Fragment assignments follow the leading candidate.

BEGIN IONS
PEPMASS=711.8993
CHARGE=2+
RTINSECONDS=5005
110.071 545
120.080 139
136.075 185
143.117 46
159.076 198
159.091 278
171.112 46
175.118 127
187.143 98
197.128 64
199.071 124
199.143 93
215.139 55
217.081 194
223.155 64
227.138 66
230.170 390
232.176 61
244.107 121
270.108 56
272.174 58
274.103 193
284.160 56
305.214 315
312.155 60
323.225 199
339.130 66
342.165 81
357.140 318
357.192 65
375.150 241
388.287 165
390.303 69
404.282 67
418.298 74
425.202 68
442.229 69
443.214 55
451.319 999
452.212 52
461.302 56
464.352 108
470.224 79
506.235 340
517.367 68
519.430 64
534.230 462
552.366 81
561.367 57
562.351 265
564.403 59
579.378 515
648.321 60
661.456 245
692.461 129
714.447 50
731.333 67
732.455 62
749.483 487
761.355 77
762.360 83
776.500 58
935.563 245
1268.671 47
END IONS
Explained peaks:
143.117	int(GI-CO)
159.076	b2
159.091	imm. W
171.112	int(GI)
187.143	int(TL-CO)
197.128	int(TL-H2O)
199.071	int(DT-H2O)
215.139	int(TL)
217.081	int(DT)
244.107	int(WG)
274.103	b3
305.214	whole tag
357.140	b4-H2O
357.192	int(LWG)
375.150	b4
451.319	y1
470.224	b5-H2O
561.367	y2-H2O
562.351	y2-NH3
579.378	y2
692.461	y3
731.333	b7
732.455	y4-NH3
749.483	y4
935.563	y5
Potential peptides:
#1 SADTLWGIQK(+304.21) 0.99
Modified residues: a TMTpro tag on K10 | Chemical formula: C58[13C]7H104N14[15N]2O19 | Share of listed intensity explained: 53% | Bond coverage: 8 of 9 | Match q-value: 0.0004 | Order not fixed by the main ion series: S1-A2

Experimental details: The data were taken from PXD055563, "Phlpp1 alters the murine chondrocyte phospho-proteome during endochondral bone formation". This sample is of Mus musculus origin. Sample conditions: material: chondrocytes; extract: total protein (unenriched); fraction: 02. Proteolysis was carried out with trypsin. Spectra were acquired on Orbitrap Fusion Lumos.